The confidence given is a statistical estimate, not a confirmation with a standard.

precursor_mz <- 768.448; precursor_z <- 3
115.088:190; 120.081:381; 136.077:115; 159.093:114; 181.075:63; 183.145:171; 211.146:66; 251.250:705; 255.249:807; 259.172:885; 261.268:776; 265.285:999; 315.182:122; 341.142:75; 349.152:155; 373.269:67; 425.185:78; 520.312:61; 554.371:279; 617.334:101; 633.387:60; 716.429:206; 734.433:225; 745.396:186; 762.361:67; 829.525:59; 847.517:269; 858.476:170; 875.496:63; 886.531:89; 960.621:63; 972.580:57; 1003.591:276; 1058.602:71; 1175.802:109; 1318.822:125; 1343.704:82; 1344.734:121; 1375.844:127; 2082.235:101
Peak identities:
1003.591	y9
633.387	b3
734.433	b4
847.517	b5
716.429	b4-18
120.081	F immonium
Best match: (+304.21)-SQLTIIPQDPILFSGTLR
Certainty: probable
Modified residues: a TMTpro tag on the N-terminus; Chemical formula: C99[13C]7H176N24[15N]2O30; Calculated monoisotopic mass: 2302.3221 Da; Intensity explained: 16%; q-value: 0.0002; Observed mass: 2302.322 Da; Order taken from the database: S1-L3, I6-D9, P10-R18
Likely also present: (+304.21)-IAVSK(+304.21)PNGPLADLQSLLQSGAQVR (4+), giving y6 617.334, y7 745.396, y8 858.476, b7 1318.822, b8 1375.844

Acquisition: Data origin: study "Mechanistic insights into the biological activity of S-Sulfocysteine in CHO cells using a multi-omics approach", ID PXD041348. The sample was taken from Cricetulus griseus. The sample: run type: fraction series; strain: CHO-K1 GS; material: cells; extract: tryptic peptides, high pH reversed-phase fraction; fraction: fraction 4. Proteins were subjected to digestion with trypsin. Acquired on timsTOF Pro.